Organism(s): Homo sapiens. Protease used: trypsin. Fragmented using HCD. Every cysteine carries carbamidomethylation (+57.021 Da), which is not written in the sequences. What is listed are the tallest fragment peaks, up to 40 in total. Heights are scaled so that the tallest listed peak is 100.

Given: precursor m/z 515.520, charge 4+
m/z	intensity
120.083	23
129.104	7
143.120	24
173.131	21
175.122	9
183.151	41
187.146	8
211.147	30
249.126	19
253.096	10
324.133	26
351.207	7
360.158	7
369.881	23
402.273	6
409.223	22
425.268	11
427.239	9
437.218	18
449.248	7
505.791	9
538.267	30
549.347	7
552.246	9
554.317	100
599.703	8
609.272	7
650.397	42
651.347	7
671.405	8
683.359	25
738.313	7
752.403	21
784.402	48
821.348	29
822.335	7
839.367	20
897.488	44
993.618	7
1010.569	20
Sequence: DHAIDGETLPLLTEEHLR (0.99)
Modified residues: none
Calculated monoisotopic mass: 2058.0382 Da
Explained intensity: 66%
Bond coverage: 14 of 17
Source protein: Sterile alpha motif domain-containing protein 7 (SAMD7, Q7Z3H4)
Protein positions: 351-368
Precursor neutral mass: 2058.051 Da
Matched peaks: 175.122 = y1, 183.151 = internal LP-28, 211.147 = internal LP, 253.096 = b2, 324.133 = b3, 369.881 = y9^3, 409.223 = a4, 425.268 = y3, 437.218 = b4, 449.248 = y7^2, 505.791 = y8^2, 552.246 = b5, 554.317 = y9^2, 609.272 = b6, 683.359 = y5, 738.313 = b7, 784.402 = y6, 821.348 = b8-18, 839.367 = b8, 897.488 = y7, 1010.569 = y8